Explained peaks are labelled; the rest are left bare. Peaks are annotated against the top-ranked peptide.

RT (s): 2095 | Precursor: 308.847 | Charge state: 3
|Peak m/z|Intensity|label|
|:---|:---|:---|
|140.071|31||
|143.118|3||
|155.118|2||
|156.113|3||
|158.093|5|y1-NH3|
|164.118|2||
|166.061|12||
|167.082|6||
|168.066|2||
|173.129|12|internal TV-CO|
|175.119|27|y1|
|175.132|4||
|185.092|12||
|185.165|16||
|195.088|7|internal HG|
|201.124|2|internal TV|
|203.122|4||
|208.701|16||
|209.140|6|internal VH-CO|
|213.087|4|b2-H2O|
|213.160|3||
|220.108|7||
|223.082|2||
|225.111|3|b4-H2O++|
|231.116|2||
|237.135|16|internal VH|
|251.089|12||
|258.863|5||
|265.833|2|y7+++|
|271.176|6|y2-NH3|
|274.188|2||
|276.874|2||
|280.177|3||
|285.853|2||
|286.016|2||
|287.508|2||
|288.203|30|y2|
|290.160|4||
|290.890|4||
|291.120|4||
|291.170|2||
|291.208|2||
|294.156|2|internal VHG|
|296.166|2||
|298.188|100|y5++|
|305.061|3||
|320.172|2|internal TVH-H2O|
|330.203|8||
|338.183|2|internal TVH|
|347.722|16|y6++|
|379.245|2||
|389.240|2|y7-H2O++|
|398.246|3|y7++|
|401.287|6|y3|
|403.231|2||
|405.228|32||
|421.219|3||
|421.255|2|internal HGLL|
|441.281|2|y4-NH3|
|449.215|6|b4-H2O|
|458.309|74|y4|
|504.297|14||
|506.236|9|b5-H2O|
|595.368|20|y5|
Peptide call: ETVHGLLR
Certainty: 0.99
Not ruled out: nothing close
Molecular formula: C40H69N13O12; Theoretical neutral mass: 923.5189 Da; Explained intensity: 61%; Bonds covered: 7 of 7; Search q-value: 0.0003; From protein: Neural cell adhesion molecule L1-like protein (Chl1, P70232); Protein's organism: Mus musculus

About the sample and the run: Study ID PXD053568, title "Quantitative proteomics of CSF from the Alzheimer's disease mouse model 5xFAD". Species sampled: Mus musculus. Recorded for this sample: material: cerebrospinal fluid. The proteins were cleaved with trypsin. These are HCD spectra acquired on Q Exactive HF.